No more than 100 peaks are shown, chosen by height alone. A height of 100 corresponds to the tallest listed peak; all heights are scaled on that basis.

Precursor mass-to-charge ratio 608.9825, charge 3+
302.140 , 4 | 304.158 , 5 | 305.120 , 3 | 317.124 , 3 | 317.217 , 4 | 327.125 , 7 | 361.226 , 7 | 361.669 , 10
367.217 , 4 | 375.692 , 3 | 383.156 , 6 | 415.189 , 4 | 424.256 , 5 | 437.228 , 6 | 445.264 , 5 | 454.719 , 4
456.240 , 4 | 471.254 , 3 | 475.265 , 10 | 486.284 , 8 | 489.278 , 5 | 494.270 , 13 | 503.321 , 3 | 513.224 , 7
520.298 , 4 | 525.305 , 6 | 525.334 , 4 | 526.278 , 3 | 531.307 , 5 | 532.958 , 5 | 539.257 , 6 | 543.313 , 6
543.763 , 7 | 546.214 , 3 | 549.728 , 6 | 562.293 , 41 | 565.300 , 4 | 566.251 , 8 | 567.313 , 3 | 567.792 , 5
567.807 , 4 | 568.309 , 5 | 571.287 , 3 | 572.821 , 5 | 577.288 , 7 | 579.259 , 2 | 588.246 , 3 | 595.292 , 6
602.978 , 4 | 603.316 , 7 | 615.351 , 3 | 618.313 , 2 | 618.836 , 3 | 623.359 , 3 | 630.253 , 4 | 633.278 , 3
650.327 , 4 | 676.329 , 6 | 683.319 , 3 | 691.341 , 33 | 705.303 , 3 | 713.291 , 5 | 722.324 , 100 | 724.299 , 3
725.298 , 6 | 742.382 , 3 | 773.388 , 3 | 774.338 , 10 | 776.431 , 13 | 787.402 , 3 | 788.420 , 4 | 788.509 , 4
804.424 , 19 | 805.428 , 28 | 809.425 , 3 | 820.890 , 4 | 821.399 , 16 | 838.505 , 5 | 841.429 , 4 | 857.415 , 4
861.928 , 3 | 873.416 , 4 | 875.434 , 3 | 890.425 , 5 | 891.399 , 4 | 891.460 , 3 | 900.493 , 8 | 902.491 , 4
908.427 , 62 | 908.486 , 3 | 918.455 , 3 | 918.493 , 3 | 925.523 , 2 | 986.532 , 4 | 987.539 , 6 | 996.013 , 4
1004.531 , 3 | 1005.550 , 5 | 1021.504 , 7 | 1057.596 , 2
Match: LKNDGYLLSVC(cam)SNSVR, very high
Formula: C77H129N23O26S
Backbone bonds with an ion: 10 of 15
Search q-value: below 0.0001
Precursor neutral mass: 1823.926 Da
Order taken from the database: K2-D4, G5-Y6, S14-R16
Interpreted peaks: 722.32 [y6], 908.43 [y8], 562.29 [y5], 691.34 [b6], 804.42 [b7], 821.40 [y7], 776.43 [a7], 494.27 [b9-NH3++], 475.27 [y4], 361.67 [y6++], 900.49 [b8-NH3], 1021.50 [y9], 603.32 [p-NH3+++], 361.23 [y3], 543.31 [b10-H2O++], 890.43 [y8-H2O], 568.31 [y10++ isotope], 602.98 [p-H2O+++], 567.81 [y10++], 891.40 [y8-NH3], 986.53 [b9-H2O], 454.72 [y8++], 705.30 [y6-NH3], 471.25 [b4], 571.29 [y15+++], 787.40 [b7-NH3], 1004.53 [b9]

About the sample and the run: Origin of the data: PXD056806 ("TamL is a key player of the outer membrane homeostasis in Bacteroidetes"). Organism(s): Flavobacterium johnsoniae. Sample details: medium: CYE medium. Protease used: trypsin. The experiment used timsTOF Pro as its mass spectrometer.